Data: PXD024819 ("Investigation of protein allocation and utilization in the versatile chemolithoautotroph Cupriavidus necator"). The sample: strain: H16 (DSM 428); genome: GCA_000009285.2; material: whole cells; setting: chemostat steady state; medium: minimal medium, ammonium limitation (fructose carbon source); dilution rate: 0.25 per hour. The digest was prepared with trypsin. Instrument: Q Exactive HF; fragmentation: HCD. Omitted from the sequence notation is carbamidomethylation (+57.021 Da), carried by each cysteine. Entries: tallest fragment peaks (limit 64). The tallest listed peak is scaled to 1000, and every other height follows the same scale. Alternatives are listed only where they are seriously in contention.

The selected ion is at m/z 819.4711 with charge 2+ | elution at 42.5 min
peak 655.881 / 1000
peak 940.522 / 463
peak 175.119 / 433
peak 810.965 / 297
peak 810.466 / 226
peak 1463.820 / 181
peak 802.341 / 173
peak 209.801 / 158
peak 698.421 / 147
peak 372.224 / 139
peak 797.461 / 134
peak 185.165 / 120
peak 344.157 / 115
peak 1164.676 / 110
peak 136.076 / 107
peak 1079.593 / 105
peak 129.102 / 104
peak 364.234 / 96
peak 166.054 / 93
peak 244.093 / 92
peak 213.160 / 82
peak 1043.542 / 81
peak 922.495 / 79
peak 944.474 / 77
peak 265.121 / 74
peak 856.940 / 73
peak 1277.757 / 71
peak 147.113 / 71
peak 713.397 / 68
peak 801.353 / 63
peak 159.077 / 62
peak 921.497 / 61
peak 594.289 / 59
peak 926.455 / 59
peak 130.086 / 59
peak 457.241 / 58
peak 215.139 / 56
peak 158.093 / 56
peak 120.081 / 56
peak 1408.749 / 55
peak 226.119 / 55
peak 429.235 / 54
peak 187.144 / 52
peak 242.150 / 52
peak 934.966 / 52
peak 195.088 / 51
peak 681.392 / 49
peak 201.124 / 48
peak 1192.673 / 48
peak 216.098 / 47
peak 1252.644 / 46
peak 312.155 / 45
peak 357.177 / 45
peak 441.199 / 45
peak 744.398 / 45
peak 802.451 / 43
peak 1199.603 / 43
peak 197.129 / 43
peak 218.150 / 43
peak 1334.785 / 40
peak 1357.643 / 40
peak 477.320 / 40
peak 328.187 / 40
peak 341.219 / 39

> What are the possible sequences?
VLDTLRPVQAALGER - firm, 99%

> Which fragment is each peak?
158.093	y1-NH3+
175.119	y1+
185.165	a2+
187.144	int. TL-CO
197.129	int. PV
213.160	b2+
215.139	int. TL
242.150	int. ALG
328.187	b3+
344.157	y3-NH3+
429.235	b4+
457.241	y4-NH3+
655.881	y12++
681.392	b6-NH3+
698.421	b6+
713.397	y13++
744.398	y7+
810.466	precursor-H2O++
810.965	precursor-NH3++
940.522	y9+
1079.593	y10-NH3+
1164.676	b11+
1192.673	y11-NH3+
1277.757	b12+
1334.785	b13+
1408.749	y13-NH3+
1463.820	b14+